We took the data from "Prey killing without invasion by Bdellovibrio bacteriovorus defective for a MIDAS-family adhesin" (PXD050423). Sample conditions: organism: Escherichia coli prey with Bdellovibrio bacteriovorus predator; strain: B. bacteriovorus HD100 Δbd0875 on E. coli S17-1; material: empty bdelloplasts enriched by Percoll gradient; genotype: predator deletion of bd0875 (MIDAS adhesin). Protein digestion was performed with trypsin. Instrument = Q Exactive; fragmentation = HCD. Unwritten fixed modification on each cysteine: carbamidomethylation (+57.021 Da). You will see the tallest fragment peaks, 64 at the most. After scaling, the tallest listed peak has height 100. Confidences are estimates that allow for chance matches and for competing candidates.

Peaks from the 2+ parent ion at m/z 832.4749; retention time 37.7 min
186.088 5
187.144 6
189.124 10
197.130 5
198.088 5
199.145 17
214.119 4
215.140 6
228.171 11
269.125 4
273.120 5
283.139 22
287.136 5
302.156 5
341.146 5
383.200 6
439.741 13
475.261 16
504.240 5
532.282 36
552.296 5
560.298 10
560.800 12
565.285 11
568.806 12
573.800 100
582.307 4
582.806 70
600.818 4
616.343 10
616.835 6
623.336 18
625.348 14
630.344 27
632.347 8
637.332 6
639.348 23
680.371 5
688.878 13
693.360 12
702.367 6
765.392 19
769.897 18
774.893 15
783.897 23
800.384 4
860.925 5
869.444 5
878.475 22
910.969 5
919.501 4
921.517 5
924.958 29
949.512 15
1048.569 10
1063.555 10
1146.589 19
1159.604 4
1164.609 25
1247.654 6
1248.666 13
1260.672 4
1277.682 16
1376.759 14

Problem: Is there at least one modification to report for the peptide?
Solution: No, there is none to report.

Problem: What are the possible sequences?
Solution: KLEEHGALANTIVVVA
Est. probability: 99%

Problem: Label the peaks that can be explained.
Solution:
- int AN, 186.088
- int TI-CO, 187.144
- y2, 189.124
- int TI-H2O, 197.130
- int VV, 199.145
- int TI, 215.140
- int ANT-H2O, 269.125
- int ANT, 287.136
- b8^2, 439.741
- b9^2, 475.261
- b10^2, 532.282
- b11-H2O^2, 573.800
- b11^2, 582.806
- b12-H2O^2, 630.344
- b5, 637.332
- b12^2, 639.348
- b13-NH3^2, 680.371
- b13^2, 688.878
- b7, 765.392
- b8, 878.475
- a9, 921.517
- b9, 949.512
- b10, 1063.555
- b11-H2O, 1146.589
- b11, 1164.609
- b12-NH3, 1260.672
- b12, 1277.682
- b13, 1376.759